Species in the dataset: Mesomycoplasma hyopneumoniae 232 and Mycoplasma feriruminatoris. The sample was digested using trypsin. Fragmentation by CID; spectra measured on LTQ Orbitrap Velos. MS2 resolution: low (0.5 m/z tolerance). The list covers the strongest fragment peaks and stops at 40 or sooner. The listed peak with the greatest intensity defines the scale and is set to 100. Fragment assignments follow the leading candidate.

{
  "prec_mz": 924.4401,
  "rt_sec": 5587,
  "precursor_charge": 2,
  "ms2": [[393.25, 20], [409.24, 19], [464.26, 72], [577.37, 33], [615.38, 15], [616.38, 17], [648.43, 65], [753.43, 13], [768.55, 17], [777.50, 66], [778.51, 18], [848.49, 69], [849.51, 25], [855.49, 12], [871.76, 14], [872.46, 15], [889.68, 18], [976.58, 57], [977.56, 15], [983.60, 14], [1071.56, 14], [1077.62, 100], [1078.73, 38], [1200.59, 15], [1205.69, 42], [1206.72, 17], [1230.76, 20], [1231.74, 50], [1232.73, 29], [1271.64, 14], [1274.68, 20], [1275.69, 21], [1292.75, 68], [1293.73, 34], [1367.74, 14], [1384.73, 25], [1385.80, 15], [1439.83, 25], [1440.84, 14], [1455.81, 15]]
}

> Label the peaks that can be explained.
y3 +SMR (393.25) | y4 +A (464.26) | y5 +I (577.37) | y6 +A (648.43) | y7 +E (777.50) | y8 +A (848.49) | y9 +Q (976.58) | y10 +T (1077.62) | y11 +Q (1205.69) | y12 +S (1292.75) | y13 +F (1439.83) | b3 +FFN (409.24) | b7 (872.46) | b9 +QA (1071.56) | b10 +E (1200.59) | b11 +A (1271.64) | b12 +I (1384.73) | b13 +A (1455.81) | y12-H2O (1274.68) | y12-NH3 (1275.69) | y14-H2O²⁺ (768.55) | b6-H2O (753.43) | b7-NH3 (855.49) | b12-NH3 (1367.74) | a5 (615.38) | y7+i (778.51) | y8+i (849.51) | y9+i (977.56) | y10+i (1078.73) | y11+i (1206.72) | y12+i (1293.73) | b12+i (1385.80) | y13+i (1440.84)

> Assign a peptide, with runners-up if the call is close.
FFNFSQTQAEAIASMR
Confidence: near certain, 99%

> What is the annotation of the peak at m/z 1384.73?
m/z 1384.73 is assigned as b12, that is, the first 12 residues (FFNFSQTQAEAI), charge 1+.

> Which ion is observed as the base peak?
The ion y10 accounts for m/z 1077.62: the last 10 residues (TQAEAIASMR), charge 1+.

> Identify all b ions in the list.
b3, b7, b9, b10, b11, b12 and b13.

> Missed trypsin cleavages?
Zero.